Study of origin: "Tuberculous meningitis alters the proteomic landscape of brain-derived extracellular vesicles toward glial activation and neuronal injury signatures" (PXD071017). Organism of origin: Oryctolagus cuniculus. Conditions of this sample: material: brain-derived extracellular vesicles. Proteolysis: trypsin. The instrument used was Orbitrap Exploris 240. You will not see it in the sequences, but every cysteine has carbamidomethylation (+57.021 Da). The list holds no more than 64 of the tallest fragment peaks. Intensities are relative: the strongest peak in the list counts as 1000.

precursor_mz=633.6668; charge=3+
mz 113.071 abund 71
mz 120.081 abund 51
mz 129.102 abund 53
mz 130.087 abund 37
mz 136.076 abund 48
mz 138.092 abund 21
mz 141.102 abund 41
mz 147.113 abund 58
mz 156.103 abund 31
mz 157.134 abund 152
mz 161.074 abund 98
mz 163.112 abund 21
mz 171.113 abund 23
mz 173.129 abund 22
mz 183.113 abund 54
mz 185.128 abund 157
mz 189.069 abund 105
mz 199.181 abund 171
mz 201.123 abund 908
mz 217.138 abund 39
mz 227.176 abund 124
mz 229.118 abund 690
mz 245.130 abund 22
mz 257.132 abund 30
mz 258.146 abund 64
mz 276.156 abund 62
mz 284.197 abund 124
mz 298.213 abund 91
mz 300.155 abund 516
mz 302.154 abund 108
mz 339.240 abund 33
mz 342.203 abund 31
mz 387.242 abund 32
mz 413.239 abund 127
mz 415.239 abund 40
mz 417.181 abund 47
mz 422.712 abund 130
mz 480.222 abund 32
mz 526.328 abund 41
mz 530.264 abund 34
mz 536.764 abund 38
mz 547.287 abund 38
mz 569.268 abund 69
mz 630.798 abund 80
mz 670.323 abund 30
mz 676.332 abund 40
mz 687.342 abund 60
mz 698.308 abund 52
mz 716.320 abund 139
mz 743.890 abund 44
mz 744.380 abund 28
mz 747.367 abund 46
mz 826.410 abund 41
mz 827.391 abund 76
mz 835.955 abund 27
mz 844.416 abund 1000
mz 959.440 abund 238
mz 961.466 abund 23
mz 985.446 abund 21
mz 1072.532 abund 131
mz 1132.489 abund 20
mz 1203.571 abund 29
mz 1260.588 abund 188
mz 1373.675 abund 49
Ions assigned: y7 = 844.42, a2 = 201.12, b2 = 229.12, b3 = 300.16, y8 = 959.44, y11 = 1260.59, int IL-CO = 199.18, int LA = 185.13, int LA-CO = 157.13, y9 = 1072.53, y7^2 = 422.71, b4 = 413.24, int LLG = 284.20, int IL = 227.18, int LGM = 302.15, int GM = 189.07, int GM-CO = 161.07, int LAI = 298.21, y11^2 = 630.80, y7-NH3 = 827.39, int PAERD = 569.27, y2-H2O = 258.15, y2 = 276.16, y12^2 = 687.34, y1 = 147.11, y1-H2O = 129.10, int PAERDE = 698.31, y12 = 1373.68, int GMLD = 417.18, y6 = 747.37, y13^2 = 743.89, y7-H2O = 826.41, b5 = 526.33, y5 = 676.33, int LLGM = 415.24, int ML-CO = 217.14, y4 = 547.29, y9^2 = 536.76, y1-NH3 = 130.09, y4-NH3 = 530.26, y8^2 = 480.22, y10 = 1203.57, y15^2 = 835.96, int LG = 171.11, int ML = 245.13
ID: DLAILLGMLDPAERDEK (high, 99%)
Mods: none
Theoretical neutral mass: 1897.9819 Da
Error: -1.8 ppm
Share of listed intensity explained: 89%
Bonds covered: 14 of 16
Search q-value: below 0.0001
From protein: Peroxiredoxin-6 (PRDX6, A0A5F9DUR5)
Taxon: Oryctolagus cuniculus
Order not shown by the fragments: D1-L2, R14-D15